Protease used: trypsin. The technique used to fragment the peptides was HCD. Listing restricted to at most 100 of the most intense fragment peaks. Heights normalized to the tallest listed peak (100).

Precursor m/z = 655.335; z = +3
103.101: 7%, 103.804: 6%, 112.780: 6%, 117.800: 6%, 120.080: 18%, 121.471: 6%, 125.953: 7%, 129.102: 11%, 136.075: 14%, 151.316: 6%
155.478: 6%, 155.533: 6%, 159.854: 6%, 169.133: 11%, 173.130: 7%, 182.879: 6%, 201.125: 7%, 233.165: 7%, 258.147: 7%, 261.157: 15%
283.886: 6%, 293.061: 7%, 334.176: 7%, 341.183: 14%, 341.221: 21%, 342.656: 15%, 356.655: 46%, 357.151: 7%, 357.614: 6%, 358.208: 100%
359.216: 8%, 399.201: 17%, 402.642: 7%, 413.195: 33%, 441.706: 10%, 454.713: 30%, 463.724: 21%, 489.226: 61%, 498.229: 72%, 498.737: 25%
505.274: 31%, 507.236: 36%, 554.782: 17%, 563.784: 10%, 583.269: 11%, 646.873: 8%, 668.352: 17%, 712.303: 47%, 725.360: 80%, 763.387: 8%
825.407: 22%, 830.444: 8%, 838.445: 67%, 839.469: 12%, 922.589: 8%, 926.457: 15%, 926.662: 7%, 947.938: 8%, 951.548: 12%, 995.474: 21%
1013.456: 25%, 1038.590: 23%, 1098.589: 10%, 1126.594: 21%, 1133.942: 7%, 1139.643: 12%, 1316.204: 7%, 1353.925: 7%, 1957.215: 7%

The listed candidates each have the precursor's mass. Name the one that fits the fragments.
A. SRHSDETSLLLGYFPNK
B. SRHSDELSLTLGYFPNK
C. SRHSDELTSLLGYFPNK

Chosen: C (SRHSDELTSLLGYFPNK). A count of matched b and y ions gives 13 for A, 11 for B and 15 for C.

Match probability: 99%
Peak assignments:
Imm-F 120.080
y1-H2O 129.102
Imm-Y 136.075
internal SL-CO 173.130
internal SL 201.125
y2 261.157
internal LGY 334.176
y3-NH3 341.183
b6^2 356.655
y3 358.208
b7^2 413.195
b8-H2O^2 454.713
b8^2 463.724
b9-H2O^2 498.229
y4 505.274
b9^2 507.236
b10-H2O^2 554.782
b10^2 563.784
b5 583.269
y5 668.352
b6 712.303
y6 725.360
y7 838.445
y8 951.548
b9 1013.456